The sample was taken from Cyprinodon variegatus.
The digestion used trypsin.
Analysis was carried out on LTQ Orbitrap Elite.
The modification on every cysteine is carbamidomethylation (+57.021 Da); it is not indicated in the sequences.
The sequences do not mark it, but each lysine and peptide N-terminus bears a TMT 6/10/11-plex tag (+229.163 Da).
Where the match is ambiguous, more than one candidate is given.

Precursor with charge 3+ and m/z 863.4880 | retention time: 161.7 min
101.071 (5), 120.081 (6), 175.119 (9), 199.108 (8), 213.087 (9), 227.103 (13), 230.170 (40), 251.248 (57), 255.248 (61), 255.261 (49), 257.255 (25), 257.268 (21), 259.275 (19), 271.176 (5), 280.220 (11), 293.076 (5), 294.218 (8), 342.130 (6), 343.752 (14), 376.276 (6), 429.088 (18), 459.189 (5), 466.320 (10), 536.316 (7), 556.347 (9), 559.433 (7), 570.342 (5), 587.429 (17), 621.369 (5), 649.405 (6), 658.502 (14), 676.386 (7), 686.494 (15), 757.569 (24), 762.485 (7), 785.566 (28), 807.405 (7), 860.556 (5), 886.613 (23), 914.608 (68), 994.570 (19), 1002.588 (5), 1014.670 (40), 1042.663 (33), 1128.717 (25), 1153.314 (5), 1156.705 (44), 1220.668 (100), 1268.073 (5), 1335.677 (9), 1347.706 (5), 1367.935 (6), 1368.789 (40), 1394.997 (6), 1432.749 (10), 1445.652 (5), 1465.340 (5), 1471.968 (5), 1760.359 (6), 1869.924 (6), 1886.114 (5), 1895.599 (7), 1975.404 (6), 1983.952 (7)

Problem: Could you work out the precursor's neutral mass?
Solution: Taking the proton mass 1.00728 off the m/z and then multiplying by 3 gives 2587.442 Da.

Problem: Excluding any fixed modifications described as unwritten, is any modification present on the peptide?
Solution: No reportable modification.

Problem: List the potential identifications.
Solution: KVVEQNPDPEMTLLTFLR (secure, 99%)

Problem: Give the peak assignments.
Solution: y1 at 175.119 | y4 at 536.316 | y5 at 649.405 | y6 at 762.485 | y8 at 994.570 | y10 at 1220.668 | y12 at 1432.749 | b1 at 587.429 | b1 2+ at 294.218 | b2 at 686.494 | b2 2+ at 343.752 | b3 at 785.566 | b4 at 914.608 | b5 at 1042.663 | b6 at 1156.705 | b8 at 1368.789 | y2-NH3 at 271.176 | b6-NH3 2+ at 570.342 | b8-NH3 2+ at 676.386 | a1 at 559.433 | a2 at 658.502 | a3 at 757.569 | a4 at 886.613 | a5 at 1014.670 | a6 at 1128.717 | internal PE-CO at 199.108 | internal PD at 213.087 | internal PE at 227.103 | internal DPE at 342.130 | internal PEMT at 459.189 | immonium Q at 101.071 | immonium F at 120.081 | tag ion at 230.170

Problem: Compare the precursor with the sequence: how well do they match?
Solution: The expected m/z is 863.4889, making the error -1.1 ppm.

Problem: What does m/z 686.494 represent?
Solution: At m/z 686.494 the ion is b2, which denotes the first 2 residues (KV), charge 1+.

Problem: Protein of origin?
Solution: Xanthine dehydrogenase/oxidase (A0A3Q2CXN6), residues 25 to 42.